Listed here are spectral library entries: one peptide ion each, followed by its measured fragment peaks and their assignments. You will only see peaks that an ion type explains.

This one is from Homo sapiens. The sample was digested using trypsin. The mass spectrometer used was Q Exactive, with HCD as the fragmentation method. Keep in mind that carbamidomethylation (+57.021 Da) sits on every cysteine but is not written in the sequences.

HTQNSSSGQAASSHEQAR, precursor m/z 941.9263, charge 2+
1) 110.072:999 immonium H
2) 112.087:15 immonium R-NH3
3) 175.119:279 y1
4) 211.119:93 a2
5) 221.103:100 b2-H2O
6) 230.113:88 TQ internal
7) 239.114:863 b2
8) 243.109:15 QN internal
9) 246.156:112 y2
10) 344.157:34 TQN internal
11) 349.163:50 b3-H2O
12) 367.172:113 b3
13) 374.214:225 y3
14) 453.220:18 a4
15) 463.205:18 b4-H2O
16) 464.189:19 b4-NH3
17) 481.214:151 b4
18) 503.259:126 y4
19) 550.240:57 b5-H2O
20) 568.248:94 b5
21) 637.272:50 b6-H2O
22) 640.320:120 y5
23) 655.279:36 b6
24) 701.818:16 y14++
25) 724.305:38 b7-H2O
26) 727.348:115 y6
27) 742.316:46 b7
28) 813.867:21 y16-H2O++
29) 814.375:308 y7
30) 822.869:117 y16++
31) 864.380:40 y17-H2O++
32) 864.881:63 y17-NH3++
33) 873.396:135 y17++
34) 885.418:182 y8
35) 909.386:21 b9-H2O
36) 927.396:74 b9
37) 932.918:642 precursor-H2O++
38) 933.416:899 precursor-NH3++
39) 956.456:252 y9
40) 998.432:70 b10
41) 1067.490:18 y10-NH3
42) 1069.473:107 b11
43) 1084.512:49 y10
44) 1141.533:186 y11
45) 1226.506:18 b13-NH3
46) 1228.562:190 y12
47) 1315.602:177 y13
48) 1380.588:37 b14
49) 1402.629:181 y14
50) 1509.630:45 b15
51) 1516.680:168 y15
52) 1517.674:173 y15 isotope
53) 1627.713:69 y16-NH3
54) 1644.732:199 y16
55) 1708.731:18 b17
56) 1727.771:17 y17-H2O
57) 1745.769:45 y17
P(correct): 99%

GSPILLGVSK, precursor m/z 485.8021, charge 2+
1) 117.066:173 a2
2) 129.102:173 y1-H2O
3) 130.086:71 y1-NH3
4) 143.118:27 LG-CO internal
5) 145.061:153 b2
6) 147.113:128 y1
7) 157.097:27 GV internal
8) 171.113:18 LG internal
9) 183.149:999 PI-CO internal
10) 185.092:20 SP internal
11) 199.180:45 IL-CO internal
12) 211.144:491 PI internal
13) 216.135:79 y2-H2O
14) 224.103:114 b3-H2O
15) 227.176:70 IL internal
16) 234.145:325 y2
17) 242.113:50 b3
18) 244.129:16 GVS internal
19) 270.181:26 LGV internal
20) 284.197:71 LLG internal
21) 298.176:14 SPI internal
22) 324.228:152 PIL internal
23) 327.202:34 a4
24) 333.213:53 y3
25) 355.195:28 b4
26) 357.213:22 LGVS internal
27) 372.226:17 y4-H2O
28) 383.267:54 LLGV internal
29) 390.235:257 y4
30) 413.774:493 y8++
31) 437.311:24 PILL internal
32) 450.269:13 b5-H2O
33) 476.796:19 precursor-H2O++
34) 494.334:46 PILLG internal
35) 503.319:274 y5
36) 593.405:34 PILLGV internal
37) 598.392:19 y6-H2O
38) 616.403:754 y6
39) 729.487:264 y7
40) 826.539:161 y8
P(correct): 99%